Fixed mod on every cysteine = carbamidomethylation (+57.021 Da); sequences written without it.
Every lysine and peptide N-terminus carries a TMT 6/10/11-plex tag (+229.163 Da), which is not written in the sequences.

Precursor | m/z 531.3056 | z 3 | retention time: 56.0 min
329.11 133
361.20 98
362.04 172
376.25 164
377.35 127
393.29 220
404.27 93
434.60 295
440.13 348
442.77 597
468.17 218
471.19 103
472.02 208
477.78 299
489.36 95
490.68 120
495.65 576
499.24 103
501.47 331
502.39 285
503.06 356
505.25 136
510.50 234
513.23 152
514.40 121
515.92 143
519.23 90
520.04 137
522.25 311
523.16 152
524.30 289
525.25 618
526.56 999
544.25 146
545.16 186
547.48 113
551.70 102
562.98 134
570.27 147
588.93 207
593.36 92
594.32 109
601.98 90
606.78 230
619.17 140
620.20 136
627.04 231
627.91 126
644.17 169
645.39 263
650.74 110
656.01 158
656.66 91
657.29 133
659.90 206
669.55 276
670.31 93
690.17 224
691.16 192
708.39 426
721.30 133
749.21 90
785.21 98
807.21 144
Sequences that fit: {"GTGVIQVYEIQR": "probable, 90%"}
Modified residues: only the fixed ones
Calculated mass: 1590.8932 Da
Bond coverage: 6 of 11
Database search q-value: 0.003
Neutral mass: 1590.895 Da
Residues the ladder does not order: G1-V4, I10-R12
Annotation: 545.16 is y4 | 708.39 is y5 | 404.27 is y6²⁺ | 544.25 is b4 | 657.29 is b5 | 393.29 is b6²⁺ | 442.77 is b7²⁺ | 588.93 is b9²⁺

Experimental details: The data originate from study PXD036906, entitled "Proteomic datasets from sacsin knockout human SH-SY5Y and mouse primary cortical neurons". Sample species: Mus musculus. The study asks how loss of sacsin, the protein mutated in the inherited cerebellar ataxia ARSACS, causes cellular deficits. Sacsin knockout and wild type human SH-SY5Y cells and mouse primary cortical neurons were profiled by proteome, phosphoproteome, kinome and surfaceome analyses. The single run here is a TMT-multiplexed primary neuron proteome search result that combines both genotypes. Digestion enzyme: trypsin. Method used for fragmentation: CID. MS2 resolution: low (0.5 m/z tolerance).